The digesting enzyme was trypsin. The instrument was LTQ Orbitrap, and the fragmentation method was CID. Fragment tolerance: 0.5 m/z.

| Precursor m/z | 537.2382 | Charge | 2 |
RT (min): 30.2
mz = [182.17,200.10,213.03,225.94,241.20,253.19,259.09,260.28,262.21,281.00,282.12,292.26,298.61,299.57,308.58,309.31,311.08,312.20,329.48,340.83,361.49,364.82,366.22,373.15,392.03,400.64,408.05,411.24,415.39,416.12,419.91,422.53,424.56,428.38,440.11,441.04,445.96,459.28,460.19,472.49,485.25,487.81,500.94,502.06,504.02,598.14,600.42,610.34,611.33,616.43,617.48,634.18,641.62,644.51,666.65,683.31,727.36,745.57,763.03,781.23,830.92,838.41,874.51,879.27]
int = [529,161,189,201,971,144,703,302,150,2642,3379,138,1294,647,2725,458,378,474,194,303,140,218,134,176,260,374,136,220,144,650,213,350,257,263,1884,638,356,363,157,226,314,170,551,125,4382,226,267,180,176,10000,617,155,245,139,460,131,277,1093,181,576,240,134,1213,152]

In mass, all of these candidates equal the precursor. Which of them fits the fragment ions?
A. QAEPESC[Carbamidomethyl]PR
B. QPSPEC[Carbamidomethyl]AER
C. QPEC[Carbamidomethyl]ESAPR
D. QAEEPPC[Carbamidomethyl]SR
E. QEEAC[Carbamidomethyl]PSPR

Final answer: D, QAEEPPC[Carbamidomethyl]SR.

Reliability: 99%
Labelled peaks: 616.43 [y5], 308.58 [y5^2+], 440.11 [b4-H2O], 874.51 [y7], 745.57 [y6], 441.04 [b4-H2O isotope], 617.48 [y5 isotope], 182.17 [b2-H2O], 312.20 [b3-NH3], 727.36 [y6-H2O]